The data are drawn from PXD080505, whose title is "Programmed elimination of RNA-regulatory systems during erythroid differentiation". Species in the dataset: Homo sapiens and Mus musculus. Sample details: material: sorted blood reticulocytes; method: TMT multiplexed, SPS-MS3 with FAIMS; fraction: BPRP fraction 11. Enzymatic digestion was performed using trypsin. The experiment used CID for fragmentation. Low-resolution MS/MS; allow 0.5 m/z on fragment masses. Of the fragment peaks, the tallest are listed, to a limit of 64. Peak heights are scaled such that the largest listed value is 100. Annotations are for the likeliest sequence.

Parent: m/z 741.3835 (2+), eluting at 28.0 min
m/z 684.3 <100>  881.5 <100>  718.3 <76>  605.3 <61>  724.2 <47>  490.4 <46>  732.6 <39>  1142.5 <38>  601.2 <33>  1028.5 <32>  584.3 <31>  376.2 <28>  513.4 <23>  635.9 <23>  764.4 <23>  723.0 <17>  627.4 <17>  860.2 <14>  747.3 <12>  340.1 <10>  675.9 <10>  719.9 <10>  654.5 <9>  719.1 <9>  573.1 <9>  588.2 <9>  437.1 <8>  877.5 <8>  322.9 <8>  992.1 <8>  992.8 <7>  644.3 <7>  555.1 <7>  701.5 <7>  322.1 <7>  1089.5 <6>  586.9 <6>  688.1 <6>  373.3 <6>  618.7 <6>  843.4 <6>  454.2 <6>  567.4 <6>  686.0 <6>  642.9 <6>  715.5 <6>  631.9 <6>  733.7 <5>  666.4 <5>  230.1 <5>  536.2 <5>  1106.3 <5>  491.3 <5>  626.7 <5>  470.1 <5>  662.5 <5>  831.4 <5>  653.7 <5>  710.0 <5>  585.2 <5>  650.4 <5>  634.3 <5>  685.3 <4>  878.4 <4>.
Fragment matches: 376.2 is y1 +K(tmt) | 490.4 is y2 +N | 605.3 is y3 +D | 718.3 is y4 +L | 881.5 is y5 +Y | 1028.5 is y6 +F | 1142.5 is y7 +N | 635.9 is y8++ +Q | 684.3 is y9++ +P | 340.1 is b3 +NPQ | 454.2 is b4 +N | 601.2 is b5 +F | 764.4 is b6 +Y | 877.5 is b7 +L | 1106.3 is b9 +DN | 588.2 is y3-NH3 | 322.1 is b3-H2O | 437.1 is b4-NH3 | 584.3 is b5-NH3 | 747.3 is b6-NH3 | 1089.5 is b9-NH3 | 732.6 is precursor-H2O++ | 491.3 is y2 isotope | 585.2 is b5-NH3 isotope | 719.1 is y4 isotope | 878.4 is b7 isotope
Match: NPQNFYLDNK(tmt)
Assignment confidence: 0.99
Molecular formula: C64[13C]4H101N16[15N]O20
Calculated monoisotopic mass: 1480.7513 Da
Explained intensity: 69%